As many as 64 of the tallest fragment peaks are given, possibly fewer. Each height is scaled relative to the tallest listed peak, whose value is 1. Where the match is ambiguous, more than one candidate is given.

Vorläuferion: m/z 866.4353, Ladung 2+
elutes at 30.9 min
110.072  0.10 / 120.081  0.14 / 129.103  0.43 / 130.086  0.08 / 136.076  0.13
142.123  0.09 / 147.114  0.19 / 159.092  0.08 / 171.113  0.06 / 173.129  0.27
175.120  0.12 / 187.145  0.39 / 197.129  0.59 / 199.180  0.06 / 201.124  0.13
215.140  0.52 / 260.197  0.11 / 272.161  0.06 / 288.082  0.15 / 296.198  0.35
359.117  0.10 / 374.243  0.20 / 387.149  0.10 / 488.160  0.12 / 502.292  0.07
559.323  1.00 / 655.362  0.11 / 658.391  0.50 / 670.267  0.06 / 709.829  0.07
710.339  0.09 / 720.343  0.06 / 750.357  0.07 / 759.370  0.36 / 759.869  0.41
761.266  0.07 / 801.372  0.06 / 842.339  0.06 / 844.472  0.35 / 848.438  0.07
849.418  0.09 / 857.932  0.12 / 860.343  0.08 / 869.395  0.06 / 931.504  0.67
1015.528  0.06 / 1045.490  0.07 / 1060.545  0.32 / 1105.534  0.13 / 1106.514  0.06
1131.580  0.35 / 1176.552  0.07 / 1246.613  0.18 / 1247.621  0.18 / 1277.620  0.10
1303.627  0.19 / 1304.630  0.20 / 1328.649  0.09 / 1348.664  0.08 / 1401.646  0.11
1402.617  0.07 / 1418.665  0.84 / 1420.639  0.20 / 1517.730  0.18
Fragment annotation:
- 129.10: y(1)-H2O
- 130.09: y(1)-NH3
- 147.11: y(1)
- 159.09: immonium W
- 173.13: int. TV-CO
- 187.15: a(2)
- 197.13: b(2)-H2O
- 201.12: int. TV
- 215.14: b(2)
- 260.20: y(2)
- 288.08: int. N[Deamidated]GD
- 296.20: b(3)-H2O
- 374.24: y(3)
- 559.32: y(5)
- 658.39: y(6)
- 709.83: y(13)²⁺
- 750.36: y(14)-H2O²⁺
- 759.37: y(14)²⁺
- 759.87: y(14)²⁺ iso1
- 801.37: b(8)
- 844.47: y(7)
- 931.50: y(8)
- 1060.55: y(9)
- 1131.58: y(10)
- 1246.61: y(11)
- 1247.62: y(11) iso1
- 1303.63: y(12)
- 1304.63: y(12) iso1
- 1401.65: y(13)-NH3
- 1418.67: y(13)
- 1517.73: y(14)
Interpretation: ITVN[Deamidated]GDAESWVGQNLK (95%)
Error: +4.9 ppm | Bonds covered: 13 of 15 | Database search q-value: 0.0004 | Protein: Tungsten-containing formylmethanofuran dehydrogenase 2 subunit C (fwdC, P0CW43) | Order taken from the database: I1-T2, G12-Q13

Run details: The study's record names Nitratidesulfovibrio vulgaris str. Hildenborough and Methanococcus maripaludis S2. Recorded for this sample: material: whole cells; medium: CCMA medium, anaerobic, 37 °C; time: stationary phase. The protein sample was treated with trypsin for digestion. MS/MS on Orbitrap Exploris 480, fragmentation by HCD.